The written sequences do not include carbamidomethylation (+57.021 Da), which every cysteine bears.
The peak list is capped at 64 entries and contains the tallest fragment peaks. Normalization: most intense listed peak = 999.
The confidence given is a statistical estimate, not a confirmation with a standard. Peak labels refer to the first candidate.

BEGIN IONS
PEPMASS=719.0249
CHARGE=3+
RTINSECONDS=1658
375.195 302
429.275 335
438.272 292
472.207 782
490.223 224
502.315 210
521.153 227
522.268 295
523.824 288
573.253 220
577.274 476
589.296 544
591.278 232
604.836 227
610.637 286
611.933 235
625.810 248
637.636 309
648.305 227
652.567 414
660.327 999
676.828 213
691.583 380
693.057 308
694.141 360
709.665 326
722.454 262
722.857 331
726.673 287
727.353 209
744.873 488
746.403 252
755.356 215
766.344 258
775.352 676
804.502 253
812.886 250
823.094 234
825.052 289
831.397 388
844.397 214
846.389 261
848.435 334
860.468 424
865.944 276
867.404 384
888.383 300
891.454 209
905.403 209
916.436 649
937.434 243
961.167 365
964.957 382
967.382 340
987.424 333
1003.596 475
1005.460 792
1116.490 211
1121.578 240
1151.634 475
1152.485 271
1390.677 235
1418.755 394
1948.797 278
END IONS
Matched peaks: y6+ 660.327 | y9+ 1005.460 | y4-H2O+ 472.207 | y7+ 775.352 | y5+ 589.296 | b10+ 1003.596 | y18++ 964.957 | y9-H2O+ 987.424 | y3+ 375.195 | y10+ 1152.485 | b8+ 804.502 | y4+ 490.223 | y16++ 844.397
Candidate sequences: {"ILLQGT(-18.01)PVAQM(+15.99)TEDAVDAER": "80%", "another sequence or form": "20%"}
Neutral mass: 2154.053 Da

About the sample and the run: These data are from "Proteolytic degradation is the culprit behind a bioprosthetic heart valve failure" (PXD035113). This one is from Homo sapiens. The study asks which factors drive structural valve deterioration of bioprosthetic heart valves fixed with ethylene glycol diglycidyl ether (EGDE) instead of glutaraldehyde. Proteomes of EGDE-treated bioprosthetic valves explanted because of structural valve deterioration were compared with native aortic valves excised for calcific aortic valve disease. The protease here was trypsin. Instrument: maXis.